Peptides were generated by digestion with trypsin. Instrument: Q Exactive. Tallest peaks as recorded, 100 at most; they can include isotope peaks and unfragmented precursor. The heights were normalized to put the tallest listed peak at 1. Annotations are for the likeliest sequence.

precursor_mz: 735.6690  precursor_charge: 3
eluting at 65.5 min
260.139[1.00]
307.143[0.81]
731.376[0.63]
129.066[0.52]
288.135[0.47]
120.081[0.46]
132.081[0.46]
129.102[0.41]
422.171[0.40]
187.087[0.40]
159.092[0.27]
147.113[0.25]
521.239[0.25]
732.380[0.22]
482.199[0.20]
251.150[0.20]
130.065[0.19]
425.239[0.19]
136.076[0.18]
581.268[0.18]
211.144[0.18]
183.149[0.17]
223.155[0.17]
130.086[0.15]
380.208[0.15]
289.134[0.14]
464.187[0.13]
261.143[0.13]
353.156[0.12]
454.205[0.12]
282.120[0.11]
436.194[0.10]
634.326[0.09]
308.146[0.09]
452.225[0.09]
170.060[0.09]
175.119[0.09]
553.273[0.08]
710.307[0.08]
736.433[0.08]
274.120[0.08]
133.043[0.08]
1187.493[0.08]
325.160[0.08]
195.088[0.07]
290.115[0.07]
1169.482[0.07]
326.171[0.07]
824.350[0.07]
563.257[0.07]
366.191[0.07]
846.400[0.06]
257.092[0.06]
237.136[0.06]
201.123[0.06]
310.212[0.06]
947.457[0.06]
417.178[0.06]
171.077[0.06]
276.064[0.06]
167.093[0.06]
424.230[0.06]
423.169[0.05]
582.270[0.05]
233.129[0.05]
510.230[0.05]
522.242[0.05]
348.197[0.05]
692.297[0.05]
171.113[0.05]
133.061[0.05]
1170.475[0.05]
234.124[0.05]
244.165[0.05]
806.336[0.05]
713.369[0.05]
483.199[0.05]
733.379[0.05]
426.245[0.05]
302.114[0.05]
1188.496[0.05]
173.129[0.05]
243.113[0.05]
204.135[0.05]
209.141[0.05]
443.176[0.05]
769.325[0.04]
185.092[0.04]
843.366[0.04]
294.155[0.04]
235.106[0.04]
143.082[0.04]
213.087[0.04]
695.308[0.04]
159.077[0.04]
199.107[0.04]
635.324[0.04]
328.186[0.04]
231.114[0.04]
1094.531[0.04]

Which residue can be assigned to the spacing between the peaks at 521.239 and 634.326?
A residue mass of 113.084, that of leucine or isoleucine (L/I), matches the observed gap of 113.087.

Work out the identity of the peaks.
y1 147.113, y2 307.143, y3 422.171, y4 521.239, y5 634.326, y6 731.376, y6++ 366.191, y7 846.400, y8 947.457, b2 288.135, b3 417.178, b7 769.325, y1-H2O 129.102, y1-NH3 130.086, y2-H2O 289.134, y2-NH3 290.115, y6-H2O 713.369, a2 260.139, int. AS 159.077, int. GH-CO 167.093, int. PL-CO 183.149, int. DP-CO 185.092, int. GH 195.088, int. HV-CO 209.141, int. PL 211.144, int. DP 213.087, int. HV 237.136, int. DC(+57.02) 276.064, int. SGH 282.120, int. GHV 294.155, int. PLV 310.212, int. DPL 326.171, int. LVD 328.186, int. ASGH 353.156, int. DPLV 425.239, Imm-F 120.081, Imm-C(cam) 133.043, Imm-W 159.092, a2 iso1 261.143, y2 iso1 308.146, int. DPLV iso1 426.245, y4 iso1 522.242, y5 iso1 635.324, y6 iso1 732.380, y6 iso2 733.379

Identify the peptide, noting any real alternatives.
TWEASGHVENFTDPLVDC(+57.02)K
Estimated confidence: 99%

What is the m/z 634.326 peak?
The identity of the m/z 634.326 peak is y5: the last 5 residues (LVDCK), charge 1+.

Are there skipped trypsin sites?
None present.

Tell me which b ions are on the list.
b2, b3 and b7.